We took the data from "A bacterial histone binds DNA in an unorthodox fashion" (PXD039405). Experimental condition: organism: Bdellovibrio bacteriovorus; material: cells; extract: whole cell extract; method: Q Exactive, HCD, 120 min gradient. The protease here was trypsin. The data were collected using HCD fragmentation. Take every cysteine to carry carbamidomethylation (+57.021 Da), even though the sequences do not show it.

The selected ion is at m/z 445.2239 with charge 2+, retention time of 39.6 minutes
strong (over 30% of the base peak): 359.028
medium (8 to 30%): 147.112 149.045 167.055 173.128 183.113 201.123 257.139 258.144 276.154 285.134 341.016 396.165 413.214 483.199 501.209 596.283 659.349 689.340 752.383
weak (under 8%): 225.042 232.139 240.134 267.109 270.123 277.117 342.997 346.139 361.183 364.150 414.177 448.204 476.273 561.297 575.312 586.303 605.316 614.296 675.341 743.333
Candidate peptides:
* HFESIEK [near certain]
Theoretical neutral mass: 888.4341 Da | Intensity explained: 52% | Cleavages seen: 6 of 6 | From protein: Dipeptidyl anminopeptidase (Bd2519, Q6MK90) | Measured neutral mass: 888.433 Da
What each peak is: y1+ at 147.112, y2+ at 276.154, y4+ at 476.273, y5+ at 605.316, y6+ at 752.383, b2+ at 285.134, b3+ at 414.177, b4+ at 501.209, b5+ at 614.296, b6+ at 743.333, y2-H2O+ at 258.144, b3-H2O+ at 396.165, b4-H2O+ at 483.199, b5-H2O+ at 596.283, a2+ at 257.139, int. SI-CO at 173.128, int. SI-H2O at 183.113, int. SI at 201.123, int. FE at 277.117, int. FES-H2O at 346.139, int. FES at 364.150